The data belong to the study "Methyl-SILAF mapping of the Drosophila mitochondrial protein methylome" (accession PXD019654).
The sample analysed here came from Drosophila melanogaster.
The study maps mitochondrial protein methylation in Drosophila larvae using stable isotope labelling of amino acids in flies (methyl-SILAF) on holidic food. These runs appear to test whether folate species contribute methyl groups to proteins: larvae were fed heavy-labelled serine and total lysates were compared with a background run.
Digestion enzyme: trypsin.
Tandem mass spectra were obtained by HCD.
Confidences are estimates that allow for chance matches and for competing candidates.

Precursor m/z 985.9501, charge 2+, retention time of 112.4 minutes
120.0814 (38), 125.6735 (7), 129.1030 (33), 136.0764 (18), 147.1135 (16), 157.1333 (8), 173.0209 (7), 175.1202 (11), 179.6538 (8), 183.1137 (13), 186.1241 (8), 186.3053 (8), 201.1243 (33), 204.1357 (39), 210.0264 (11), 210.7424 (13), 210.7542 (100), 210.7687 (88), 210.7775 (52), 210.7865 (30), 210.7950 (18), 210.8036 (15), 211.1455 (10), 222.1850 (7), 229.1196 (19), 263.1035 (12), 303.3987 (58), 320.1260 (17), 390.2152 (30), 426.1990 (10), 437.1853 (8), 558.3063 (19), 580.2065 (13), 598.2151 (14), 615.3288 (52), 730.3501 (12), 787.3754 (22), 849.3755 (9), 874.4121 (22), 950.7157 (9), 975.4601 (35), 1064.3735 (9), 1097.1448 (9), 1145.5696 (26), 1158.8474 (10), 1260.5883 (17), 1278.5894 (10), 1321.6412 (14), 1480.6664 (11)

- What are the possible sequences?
  1. EVFDGYDGLTSGN(+0.98)GPAWGK | secure, 99%

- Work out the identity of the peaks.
  120.0814 → Imm-F
129.1030 → y1-H2O
136.0764 → Imm-Y
147.1135 → y1
186.1241 → y2-H2O
201.1243 → a2
204.1357 → y2
229.1196 → b2
320.1260 → int(FDG)
390.2152 → y3
558.3063 → y5
615.3288 → y6
730.3501 → y7
787.3754 → y8
874.4121 → y9
975.4601 → y10
1145.5696 → y12
1260.5883 → y13
1480.6664 → y15

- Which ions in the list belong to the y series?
  y1, y2, y3, y5, y6, y7, y8, y9, y10, y12, y13 and y15.

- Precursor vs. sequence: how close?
  Taking 985.9420 as the calculated m/z, the error equals +8.2 ppm.

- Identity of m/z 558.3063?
  Ion: y5. m/z: 558.3063. Corresponds to the last 5 residues (PAWGK), charge 1+.